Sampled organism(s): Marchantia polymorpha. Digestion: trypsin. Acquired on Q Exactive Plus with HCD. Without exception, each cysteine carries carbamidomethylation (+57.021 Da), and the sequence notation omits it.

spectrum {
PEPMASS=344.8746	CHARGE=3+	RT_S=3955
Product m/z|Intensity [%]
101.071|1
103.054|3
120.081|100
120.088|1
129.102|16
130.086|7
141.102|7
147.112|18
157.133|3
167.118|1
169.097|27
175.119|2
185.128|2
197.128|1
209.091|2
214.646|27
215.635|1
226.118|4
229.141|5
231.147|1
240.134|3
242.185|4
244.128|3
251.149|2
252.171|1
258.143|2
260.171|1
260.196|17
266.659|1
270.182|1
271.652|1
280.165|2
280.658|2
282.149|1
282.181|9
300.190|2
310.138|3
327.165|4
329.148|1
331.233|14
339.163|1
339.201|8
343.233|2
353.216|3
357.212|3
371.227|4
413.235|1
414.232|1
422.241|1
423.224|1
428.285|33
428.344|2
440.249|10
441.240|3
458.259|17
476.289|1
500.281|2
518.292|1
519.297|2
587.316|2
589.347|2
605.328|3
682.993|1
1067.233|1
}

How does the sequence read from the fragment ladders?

For precursor m/z 344.8746 and charge 3+: neutral mass 1031.602 Da.

y ions read from the C-terminal end; the starting point is water plus a proton (19.018):
y1 147.112: +128.094 = K
y2 260.196: +113.084 = L/I
y3 331.233: +71.037 = A
y4 428.285: +97.052 = P
From: last y ion; to: whole peptide (MH+); difference: 604.32 = an unread stretch

The b-ion series, read from the N-terminus, with a start of 1.007 (one proton):
b2 244.128: +243.121 = a gap (could be D + K, or G + W, or R + S, in either order)
b3 357.212: +113.084 = L/I
b4 458.259: +101.047 = T
b5 605.328: +147.069 = F

Together the steps give [243.121]LTFPALK, with each open stretch written as its mass. Any L could be I.

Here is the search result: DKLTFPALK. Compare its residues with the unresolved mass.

DK accounts for the 243.121 gap (calc. 243.122).
Calculated mass 1031.602 Da; observed 1031.602 Da.

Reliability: 0.99
Matched peaks: 120.081 [F immonium], 129.102 [y1-H2O], 130.086 [y1-NH3], 141.102 [int(PA-CO)], 147.112 [y1], 157.133 [int(AL-CO)], 169.097 [int(PA)], 185.128 [int(AL)], 214.646 [y4++], 226.118 [b2-H2O], 242.185 [y2-H2O], 244.128 [b2], 260.196 [y2], 282.181 [int(PAL)], 331.233 [y3], 339.201 [parent-NH3+++], 343.233 [int(KLT)], 357.212 [b3], 428.285 [y4], 440.249 [b4-H2O], 458.259 [b4], 587.316 [b5-H2O], 605.328 [b5]